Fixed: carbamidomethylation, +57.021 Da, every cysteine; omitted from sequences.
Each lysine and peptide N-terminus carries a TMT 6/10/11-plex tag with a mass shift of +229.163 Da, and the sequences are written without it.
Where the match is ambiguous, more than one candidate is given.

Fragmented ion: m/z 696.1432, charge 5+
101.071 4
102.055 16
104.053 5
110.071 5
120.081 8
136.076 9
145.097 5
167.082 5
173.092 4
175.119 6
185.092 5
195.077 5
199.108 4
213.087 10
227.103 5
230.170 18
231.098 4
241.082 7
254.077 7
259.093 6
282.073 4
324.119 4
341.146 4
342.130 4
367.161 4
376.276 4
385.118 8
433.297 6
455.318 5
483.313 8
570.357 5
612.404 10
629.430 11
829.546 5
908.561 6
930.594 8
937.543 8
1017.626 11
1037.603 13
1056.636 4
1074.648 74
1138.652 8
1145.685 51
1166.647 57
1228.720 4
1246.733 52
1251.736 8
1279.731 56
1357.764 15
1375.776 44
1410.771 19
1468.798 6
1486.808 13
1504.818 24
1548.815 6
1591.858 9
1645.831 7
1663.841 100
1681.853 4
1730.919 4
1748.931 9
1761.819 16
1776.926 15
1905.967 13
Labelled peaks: immonium E = 102.055, immonium M = 104.053, immonium F = 120.081, internal TA-CO = 145.097, internal TA = 173.092, y1 = 175.119, internal ET-H2O = 213.087, whole tag = 230.170, internal ET = 231.098, internal EE-H2O = 241.082, internal EE = 259.093, internal PK = 455.318, y3-NH3 = 612.404, y3 = 629.430, y5 = 829.546, b4 = 908.561, y6 = 930.594, y7 = 1017.626, b5 = 1037.603, y8-H2O = 1056.636, y8 = 1074.648, a6 = 1138.652, y9 = 1145.685, b6 = 1166.647, y10-H2O = 1228.720, y10 = 1246.733, a7 = 1251.736, b7 = 1279.731, y11-H2O = 1357.764, y11 = 1375.776, b8 = 1410.771, y12-H2O = 1486.808, y12 = 1504.818, b11-H3PO4 = 1761.819
Proposed peptides:
1. SFSKEELMS(+79.97)S(+79.97)DLEETAGSTSIPKR | 0.98
Chemical formula: C134[13C]12H243N32[15N]3O55P2S; Bond coverage: 15 of 23; Protein: Nucleolar protein 56 (NOP56, O00567); Residues: 511-534; Stretches of unproven order: S1-K4, S9-L12, S20-I21, P22-K23

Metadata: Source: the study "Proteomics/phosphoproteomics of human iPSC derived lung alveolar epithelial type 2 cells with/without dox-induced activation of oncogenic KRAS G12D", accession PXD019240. Sample organism: Homo sapiens. Experimental condition: strain: iPSC line with NKX2-1 GFP and SFTPC tdTomato reporters; material: iPSC-derived alveolar epithelial type 2 cells; genotype: doxycycline-inducible KRAS G12D in AAVS1; extract: phosphopeptide enrichment; tmt mix: doxycycline vs vehicle. Peptides were produced with trypsin as the protease. MS/MS acquired on Q Exactive HF-X. Fragment m/z values are singly charged equivalents where a charge could be assigned, and as recorded otherwise.